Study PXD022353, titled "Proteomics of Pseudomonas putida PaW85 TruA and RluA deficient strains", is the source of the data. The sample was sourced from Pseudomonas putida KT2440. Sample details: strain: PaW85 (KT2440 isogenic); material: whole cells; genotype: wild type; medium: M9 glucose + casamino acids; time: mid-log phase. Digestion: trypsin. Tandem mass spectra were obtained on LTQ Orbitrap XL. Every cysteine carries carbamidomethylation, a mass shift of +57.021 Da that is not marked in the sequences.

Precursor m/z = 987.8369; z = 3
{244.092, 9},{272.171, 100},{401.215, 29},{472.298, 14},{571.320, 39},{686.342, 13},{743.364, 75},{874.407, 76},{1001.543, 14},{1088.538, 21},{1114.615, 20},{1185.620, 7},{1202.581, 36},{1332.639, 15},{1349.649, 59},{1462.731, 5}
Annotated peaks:
244.09,internal DQ
272.17,y2
401.22,y3
472.30,b4
571.32,y5
686.34,y6
743.36,y7
874.41,y8
1088.54,y10
1114.62,b10
1202.58,y11
1349.65,y12
1462.73,y13
Interpretation: MLKVTIEDAIAADQIFNTLMGDAVEPR, 0.50; or MLKVTIEDAIAADQLFNTLMGDAVEPR, 0.50
Measured neutral mass: 2960.489 Da